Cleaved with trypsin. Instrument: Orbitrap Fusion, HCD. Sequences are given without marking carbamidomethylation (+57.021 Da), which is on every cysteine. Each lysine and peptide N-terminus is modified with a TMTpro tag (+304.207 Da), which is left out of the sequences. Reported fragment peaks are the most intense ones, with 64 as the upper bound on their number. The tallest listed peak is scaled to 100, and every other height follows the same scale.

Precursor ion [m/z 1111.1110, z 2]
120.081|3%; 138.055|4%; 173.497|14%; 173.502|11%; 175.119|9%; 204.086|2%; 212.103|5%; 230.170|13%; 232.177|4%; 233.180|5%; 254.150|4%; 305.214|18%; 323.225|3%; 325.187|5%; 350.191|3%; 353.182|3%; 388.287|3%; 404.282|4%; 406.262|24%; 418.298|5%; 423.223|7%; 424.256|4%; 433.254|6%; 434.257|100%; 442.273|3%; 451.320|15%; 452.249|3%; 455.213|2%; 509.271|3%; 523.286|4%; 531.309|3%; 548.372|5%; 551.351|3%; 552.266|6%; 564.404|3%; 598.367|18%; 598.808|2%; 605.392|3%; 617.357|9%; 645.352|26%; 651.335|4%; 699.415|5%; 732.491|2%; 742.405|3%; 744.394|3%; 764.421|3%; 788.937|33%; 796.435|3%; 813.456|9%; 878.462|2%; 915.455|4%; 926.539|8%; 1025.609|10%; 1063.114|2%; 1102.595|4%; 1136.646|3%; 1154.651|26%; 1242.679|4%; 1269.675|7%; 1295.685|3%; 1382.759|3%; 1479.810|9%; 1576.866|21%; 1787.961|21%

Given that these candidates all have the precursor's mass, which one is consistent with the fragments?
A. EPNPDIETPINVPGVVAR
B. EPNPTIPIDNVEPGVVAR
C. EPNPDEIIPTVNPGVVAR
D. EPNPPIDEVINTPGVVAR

D fits best. Ion types: b and y; matched: 10 for A, 10 for B, 10 for C and 18 for D.

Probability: 99%
Explained peaks:
434.257  b1
788.937  y15^2+
645.352  b3
1154.651  y11
406.262  a1
1787.961  y17
1576.866  y15
598.367  y6
305.214  intact tag
1025.609  y10
617.357  a3
1479.810  y14
175.119  y1
813.456  y8
926.539  y9
423.223  internal-PPID
1269.675  y12
552.266  internal-PPIDE
212.103  internal-PN
699.415  y7
1102.595  precursor-17^2+
651.335  internal-PPIDEV
424.256  internal-PGVVA
254.150  internal-PGV
796.435  y8-17
742.405  b4
531.309  b2
1382.759  y13
1295.685  b9
1136.646  y11-18
455.213  internal-PIDE